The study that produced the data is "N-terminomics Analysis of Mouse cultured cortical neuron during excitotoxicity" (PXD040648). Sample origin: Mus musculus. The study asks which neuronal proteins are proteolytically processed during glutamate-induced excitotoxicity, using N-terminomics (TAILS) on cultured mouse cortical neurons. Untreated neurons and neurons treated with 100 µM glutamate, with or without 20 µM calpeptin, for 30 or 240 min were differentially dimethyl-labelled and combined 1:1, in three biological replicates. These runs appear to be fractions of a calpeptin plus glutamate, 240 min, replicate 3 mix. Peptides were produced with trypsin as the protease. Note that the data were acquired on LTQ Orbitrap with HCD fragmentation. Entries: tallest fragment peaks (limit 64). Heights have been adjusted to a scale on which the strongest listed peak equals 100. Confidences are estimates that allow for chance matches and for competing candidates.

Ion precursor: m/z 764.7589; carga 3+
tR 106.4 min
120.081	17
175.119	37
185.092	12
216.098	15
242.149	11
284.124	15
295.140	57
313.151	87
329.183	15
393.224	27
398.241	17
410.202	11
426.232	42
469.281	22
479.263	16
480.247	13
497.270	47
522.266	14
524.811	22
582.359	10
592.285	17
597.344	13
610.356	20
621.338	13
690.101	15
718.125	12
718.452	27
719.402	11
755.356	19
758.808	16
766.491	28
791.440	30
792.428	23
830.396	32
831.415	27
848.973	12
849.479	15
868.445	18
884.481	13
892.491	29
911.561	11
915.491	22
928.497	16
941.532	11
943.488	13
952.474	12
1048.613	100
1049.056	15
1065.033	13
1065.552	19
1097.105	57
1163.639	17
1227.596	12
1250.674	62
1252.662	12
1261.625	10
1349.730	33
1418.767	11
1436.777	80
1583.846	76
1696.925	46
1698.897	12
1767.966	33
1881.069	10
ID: [Dimethyl]-APSQLALFSVSDK[Dimethyl]TGLVEFAR
Match confidence: probable, 90%
Modified residues: dimethylation on the N-terminus and dimethylation on K13 | Chemical formula: C105H170N26O31 | Mass error: +1.0 ppm | Bond coverage: 16 of 20 | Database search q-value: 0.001 | Species: Mus musculus | Observed mass: 2291.255 Da | Residues whose order the peaks leave open: P2-Q4, G15-L16, F19-A20
Fragment ions:
175.119	y1
393.224	y3
522.266	y4
621.338	y5
791.440	y7
892.491	y8
1048.613	y9
524.811	y9^2
1163.639	y10
1250.674	y11
1349.730	y12
1436.777	y13
1583.846	y14
792.428	y14^2
1696.925	y15
848.973	y15^2
1767.966	y16
884.481	y16^2
1881.069	y17
1097.105	y20^2
1418.767	y13-18
941.532	b18-18^2
185.092	int PS
216.098	int SQ
242.149	int QL
295.140	int PSQ-18
313.151	int PSQ
329.183	int SQL
426.232	int PSQL
497.270	int PSQLA
610.356	int PSQLAL
120.081	imm(F)
849.479	y15^2 iso1